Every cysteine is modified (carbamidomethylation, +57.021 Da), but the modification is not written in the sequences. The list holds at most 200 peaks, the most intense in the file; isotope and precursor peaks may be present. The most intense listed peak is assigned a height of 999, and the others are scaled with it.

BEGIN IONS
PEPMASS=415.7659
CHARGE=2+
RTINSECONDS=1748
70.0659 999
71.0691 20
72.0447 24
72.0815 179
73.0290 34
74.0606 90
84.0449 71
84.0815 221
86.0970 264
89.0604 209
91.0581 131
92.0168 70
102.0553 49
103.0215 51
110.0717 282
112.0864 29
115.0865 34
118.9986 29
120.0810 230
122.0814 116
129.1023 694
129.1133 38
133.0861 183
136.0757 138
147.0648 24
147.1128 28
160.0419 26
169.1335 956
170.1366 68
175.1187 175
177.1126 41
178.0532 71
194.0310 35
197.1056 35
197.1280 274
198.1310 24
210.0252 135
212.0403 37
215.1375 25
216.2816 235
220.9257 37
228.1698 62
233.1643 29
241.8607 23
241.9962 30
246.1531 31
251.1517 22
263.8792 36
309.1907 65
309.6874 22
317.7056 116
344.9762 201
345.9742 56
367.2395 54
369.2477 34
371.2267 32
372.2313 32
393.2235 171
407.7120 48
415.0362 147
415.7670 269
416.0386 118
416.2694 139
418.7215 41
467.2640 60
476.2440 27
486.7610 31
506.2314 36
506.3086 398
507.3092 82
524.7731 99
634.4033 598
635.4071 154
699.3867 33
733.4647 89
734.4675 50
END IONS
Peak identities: 175.12 is y1; 246.15 is y2; 393.22 is y3; 506.31 is y4; 634.40 is y5; 317.71 is y5++; 733.46 is y6; 367.24 is y6++; 197.13 is b2; 309.19 is y5-NH3++; 169.13 is a2; 415.77 is parent++; 228.17 is internal VK; 70.07 is immonium P; 72.08 is immonium V; 84.08 is immonium K-NH3; 86.10 is immonium L/I; 112.09 is immonium R-NH3; 120.08 is immonium F; 129.11 is immonium R; 71.07 is immonium P isotope; 170.14 is a2 isotope; 198.13 is b2 isotope; 416.27 is parent++ isotope; 507.31 is y4 isotope; 635.41 is y5 isotope; 734.47 is y6 isotope
Matches: {"PVKLFAR": "99%"}
Modifications: none; Formula: C40H67N11O8; Theoretical neutral mass: 829.5174 Da; From protein: RNA-binding protein Raly (RALY, Q9UKM9); Location: 163-169; Neutral mass: 829.517 Da

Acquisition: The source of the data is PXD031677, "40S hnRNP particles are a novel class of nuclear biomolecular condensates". The material is from Homo sapiens. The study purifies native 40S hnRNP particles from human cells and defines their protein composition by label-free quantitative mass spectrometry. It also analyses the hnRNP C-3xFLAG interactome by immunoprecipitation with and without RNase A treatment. Digest: trypsin.